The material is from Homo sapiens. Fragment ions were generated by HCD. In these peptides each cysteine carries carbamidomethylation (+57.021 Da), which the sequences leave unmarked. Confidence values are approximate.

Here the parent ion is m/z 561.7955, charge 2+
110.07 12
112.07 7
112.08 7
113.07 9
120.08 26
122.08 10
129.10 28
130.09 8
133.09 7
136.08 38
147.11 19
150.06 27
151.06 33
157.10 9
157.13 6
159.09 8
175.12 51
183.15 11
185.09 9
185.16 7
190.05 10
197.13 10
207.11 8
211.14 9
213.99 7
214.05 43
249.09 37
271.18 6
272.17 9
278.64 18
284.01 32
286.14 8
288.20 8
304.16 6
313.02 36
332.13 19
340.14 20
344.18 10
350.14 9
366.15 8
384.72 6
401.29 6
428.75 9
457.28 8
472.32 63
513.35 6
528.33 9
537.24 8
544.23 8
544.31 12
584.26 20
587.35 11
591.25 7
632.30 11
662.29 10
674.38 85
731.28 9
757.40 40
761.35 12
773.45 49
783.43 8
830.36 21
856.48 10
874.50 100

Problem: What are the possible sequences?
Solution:
#1 TM(+15.99)TVSDAILR [0.99]

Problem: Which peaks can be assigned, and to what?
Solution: y1 175.12, y2 288.20, y3 401.29, y4 472.32, y5 587.35, y6 674.38, y7 773.45, y8 874.50, b2 249.09, b3 350.14, y2-17 271.18, y8-18 856.48, y8-18^2 428.75, b2-64 185.09, b3-64 286.14, b3-18 332.13

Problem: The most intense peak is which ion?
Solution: m/z 874.50 represents y8, namely the last 8 residues (TVSDAILR), charge 1+.